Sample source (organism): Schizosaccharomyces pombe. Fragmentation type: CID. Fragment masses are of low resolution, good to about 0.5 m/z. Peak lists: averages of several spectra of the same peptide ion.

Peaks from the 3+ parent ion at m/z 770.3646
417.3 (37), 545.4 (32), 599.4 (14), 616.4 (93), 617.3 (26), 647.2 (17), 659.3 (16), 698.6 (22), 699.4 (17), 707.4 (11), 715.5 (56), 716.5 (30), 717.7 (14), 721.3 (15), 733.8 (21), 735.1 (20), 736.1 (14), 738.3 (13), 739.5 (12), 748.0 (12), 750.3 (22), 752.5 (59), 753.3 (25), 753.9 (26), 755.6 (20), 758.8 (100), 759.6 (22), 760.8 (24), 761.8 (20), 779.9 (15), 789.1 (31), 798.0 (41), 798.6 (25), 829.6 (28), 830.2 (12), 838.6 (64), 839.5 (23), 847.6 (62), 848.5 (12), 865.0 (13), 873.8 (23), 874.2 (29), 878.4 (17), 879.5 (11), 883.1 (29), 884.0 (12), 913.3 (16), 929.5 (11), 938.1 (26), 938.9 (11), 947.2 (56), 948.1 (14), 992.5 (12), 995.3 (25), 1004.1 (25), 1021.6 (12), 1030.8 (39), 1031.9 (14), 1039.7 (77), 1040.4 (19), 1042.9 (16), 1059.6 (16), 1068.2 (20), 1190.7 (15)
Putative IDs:
  AHVEDFTLTSDTNYVAQNAGR (prob. 0.99)
Formula: C98H149N29O36 | Matched intensity: 46% | From protein: RQC trigger complex helicase rqt2 (rqt2, O60072) | Order taken from the database: A1-T7, L8-T12
Peak labels:
- y6+, 616.4
- b19++, 1039.7
- b15-H2O++, 838.6
- b15++, 847.6
- y7+, 715.5
- b17++, 947.2
- b14++, 798.0
- b19-H2O++, 1030.8
- y4+, 417.3
- y5+, 545.4
- b14-H2O++, 789.1
- b16++, 883.1
- y6+ M+1, 617.3
- b18++, 1004.1
- b20++, 1068.2
- y14++, 755.6
- y8+, 878.4
- b12++, 659.3
- y6-NH3+, 599.4
- y9+, 992.5